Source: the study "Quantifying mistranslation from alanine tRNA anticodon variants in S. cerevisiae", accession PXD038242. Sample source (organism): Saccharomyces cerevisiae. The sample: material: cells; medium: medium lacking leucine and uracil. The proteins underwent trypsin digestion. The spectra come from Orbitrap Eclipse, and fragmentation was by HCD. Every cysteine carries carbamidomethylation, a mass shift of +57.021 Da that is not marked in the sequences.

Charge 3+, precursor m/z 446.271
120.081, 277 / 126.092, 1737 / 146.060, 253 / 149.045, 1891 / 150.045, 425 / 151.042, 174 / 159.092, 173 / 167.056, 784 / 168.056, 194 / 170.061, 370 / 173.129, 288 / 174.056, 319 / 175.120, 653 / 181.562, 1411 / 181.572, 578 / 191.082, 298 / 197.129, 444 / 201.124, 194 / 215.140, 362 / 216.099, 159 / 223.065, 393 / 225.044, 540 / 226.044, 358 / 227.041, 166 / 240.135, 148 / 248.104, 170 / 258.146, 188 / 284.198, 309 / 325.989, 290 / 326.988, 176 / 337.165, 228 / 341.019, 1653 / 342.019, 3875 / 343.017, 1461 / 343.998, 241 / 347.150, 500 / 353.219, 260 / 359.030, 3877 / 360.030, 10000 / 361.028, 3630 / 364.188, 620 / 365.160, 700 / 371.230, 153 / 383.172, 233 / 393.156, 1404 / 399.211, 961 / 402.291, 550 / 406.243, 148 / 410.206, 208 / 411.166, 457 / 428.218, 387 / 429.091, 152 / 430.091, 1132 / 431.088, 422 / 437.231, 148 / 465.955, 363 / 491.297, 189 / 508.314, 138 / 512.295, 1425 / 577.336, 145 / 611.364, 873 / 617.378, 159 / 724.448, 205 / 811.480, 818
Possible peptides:
1. ELLK(ac)SLVLSHR	very likely, 90%
Modifications: acetylation on K4; Calculated monoisotopic mass: 1335.7874 Da; Backbone bonds with an ion: 7 of 10; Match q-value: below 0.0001; Protein: Small ribosomal subunit protein mS29 (RSM23, Q01163); Position in protein: 440-450; Taxon: Saccharomyces cerevisiae; Measured neutral mass: 1335.791 Da
Ions assigned: Imm-K(ac)-NH3 (126.092), y1 (175.120), a2 (215.140), y3 (399.211), y7²⁺ (406.243), y8²⁺ (491.297), b4-H2O (508.314), y4 (512.295), y5 (611.364), y6 (724.448), y7 (811.480)